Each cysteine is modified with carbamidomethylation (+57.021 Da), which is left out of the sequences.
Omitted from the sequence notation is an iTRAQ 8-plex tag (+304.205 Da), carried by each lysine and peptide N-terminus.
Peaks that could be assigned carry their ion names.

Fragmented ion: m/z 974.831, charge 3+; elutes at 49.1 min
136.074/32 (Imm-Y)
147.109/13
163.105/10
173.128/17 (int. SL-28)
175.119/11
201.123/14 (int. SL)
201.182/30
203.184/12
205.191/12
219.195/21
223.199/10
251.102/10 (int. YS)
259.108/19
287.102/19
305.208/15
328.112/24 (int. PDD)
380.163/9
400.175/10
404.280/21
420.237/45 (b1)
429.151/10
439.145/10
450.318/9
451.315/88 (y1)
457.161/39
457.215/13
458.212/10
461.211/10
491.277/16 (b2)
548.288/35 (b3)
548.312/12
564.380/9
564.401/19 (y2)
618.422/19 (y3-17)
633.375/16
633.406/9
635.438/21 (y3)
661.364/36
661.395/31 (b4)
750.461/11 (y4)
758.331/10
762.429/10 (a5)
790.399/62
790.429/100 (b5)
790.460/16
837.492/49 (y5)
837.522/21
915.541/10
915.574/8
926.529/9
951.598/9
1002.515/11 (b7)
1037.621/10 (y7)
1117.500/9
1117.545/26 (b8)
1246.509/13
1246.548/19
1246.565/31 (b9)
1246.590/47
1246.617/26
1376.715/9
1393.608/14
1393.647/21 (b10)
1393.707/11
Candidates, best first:
#1 DAGIEPDDEFYSLESISDAIK, probability 99%
Modified residues: only the fixed ones; Share of listed intensity explained: 48%; Backbone bonds with an ion: 15 of 20; Observed mass: 2921.471 Da; Residues whose order the peaks leave open: P6-D7, Y11-E14, S15-I16

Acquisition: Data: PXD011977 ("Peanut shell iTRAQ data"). The sample comes from Arachis hypogaea. Sample details: run type: fraction series; material: shell; extract: high-pH reversed-phase peptide fraction; itraq channels: mixed treatment conditions. The digestion used trypsin. Acquired on TripleTOF 5600.